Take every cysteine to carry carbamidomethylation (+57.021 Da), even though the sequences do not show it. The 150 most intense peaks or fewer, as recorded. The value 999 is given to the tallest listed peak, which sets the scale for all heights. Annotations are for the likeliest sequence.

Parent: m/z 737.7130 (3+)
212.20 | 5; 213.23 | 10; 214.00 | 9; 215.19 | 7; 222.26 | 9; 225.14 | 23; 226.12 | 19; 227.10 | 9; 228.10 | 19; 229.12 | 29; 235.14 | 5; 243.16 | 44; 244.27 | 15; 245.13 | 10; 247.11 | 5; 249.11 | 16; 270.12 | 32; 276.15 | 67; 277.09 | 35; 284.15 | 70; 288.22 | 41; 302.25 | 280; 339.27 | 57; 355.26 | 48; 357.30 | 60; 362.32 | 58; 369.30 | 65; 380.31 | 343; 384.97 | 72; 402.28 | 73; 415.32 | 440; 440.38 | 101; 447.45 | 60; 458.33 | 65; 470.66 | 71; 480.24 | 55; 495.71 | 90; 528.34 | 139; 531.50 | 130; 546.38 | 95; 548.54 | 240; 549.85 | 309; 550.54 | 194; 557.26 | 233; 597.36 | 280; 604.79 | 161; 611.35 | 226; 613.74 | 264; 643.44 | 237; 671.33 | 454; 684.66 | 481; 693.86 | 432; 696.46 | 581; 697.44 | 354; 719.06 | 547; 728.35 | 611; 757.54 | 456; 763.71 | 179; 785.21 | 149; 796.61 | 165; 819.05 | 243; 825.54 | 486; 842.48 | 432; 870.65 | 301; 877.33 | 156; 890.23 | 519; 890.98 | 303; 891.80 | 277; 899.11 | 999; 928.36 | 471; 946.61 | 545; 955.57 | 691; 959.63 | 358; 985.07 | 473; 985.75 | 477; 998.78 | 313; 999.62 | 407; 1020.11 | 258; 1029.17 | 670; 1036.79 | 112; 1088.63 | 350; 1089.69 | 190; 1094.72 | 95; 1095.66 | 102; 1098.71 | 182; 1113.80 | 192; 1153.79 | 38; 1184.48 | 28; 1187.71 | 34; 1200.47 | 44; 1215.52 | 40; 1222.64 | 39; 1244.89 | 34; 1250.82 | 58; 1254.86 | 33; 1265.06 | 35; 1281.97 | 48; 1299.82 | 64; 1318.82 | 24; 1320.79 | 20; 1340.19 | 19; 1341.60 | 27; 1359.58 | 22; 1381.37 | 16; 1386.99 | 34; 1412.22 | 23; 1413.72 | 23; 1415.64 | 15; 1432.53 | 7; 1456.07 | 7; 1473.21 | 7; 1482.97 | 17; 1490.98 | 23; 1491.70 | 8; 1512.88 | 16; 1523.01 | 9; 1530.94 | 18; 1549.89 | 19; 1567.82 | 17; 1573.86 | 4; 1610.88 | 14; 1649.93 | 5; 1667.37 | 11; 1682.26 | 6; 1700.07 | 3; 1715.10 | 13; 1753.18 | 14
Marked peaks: y2+ 302.25; y3+ 415.32; y4+ 528.34; y5+ 643.44; y6+ 757.54; y7+ 870.65; y8+ 985.75; y9+ 1113.80; y9++ 557.26; y11+ 1299.82; y12++ 693.86; b3+ 355.26; b5+ 597.36; b6+ 696.46; b7+ 825.54; b10+ 1098.71; b10++ 549.85; b11++ 613.74; b12+ 1341.60; b12++ 671.33; b13++ 728.35; b14++ 785.21; b15++ 842.48; b16++ 899.11; b17++ 955.57; b18++ 1029.17; y9-H2O+ 1095.66; y9-H2O++ 548.54; b11-H2O++ 604.79; b13-H2O++ 719.06; b16-H2O++ 890.23; b17-H2O++ 946.61; b18-H2O++ 1020.11
Hits:
1) TR(+10.01)SELVESGEQDLNDIIFK(+8.01) (0.99)
Elemental formula: C82[13C]12H153N19[15N]6O35 | Intensity explained: 59% | Bonds covered: 14 of 18 | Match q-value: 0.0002 | Taxon: Staphylococcus aureus | Measured neutral mass: 2210.117 Da | Residues whose order the peaks leave open: T1-S3, E4-L5, G9-E10

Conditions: Species sampled: Staphylococcus aureus subsp. aureus str. Newman. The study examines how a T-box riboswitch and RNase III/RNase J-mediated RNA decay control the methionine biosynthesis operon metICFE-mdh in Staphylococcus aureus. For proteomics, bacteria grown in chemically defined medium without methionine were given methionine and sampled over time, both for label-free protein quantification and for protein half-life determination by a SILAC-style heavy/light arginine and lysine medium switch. Recorded for this sample: strain: Newman; material: cells; medium: chemically defined medium without methionine; treatment: methionine addition after methionine deprivation; dose: 10 mM methionine. The digestion used trypsin. Fragment m/z values are accurate only to about 0.5.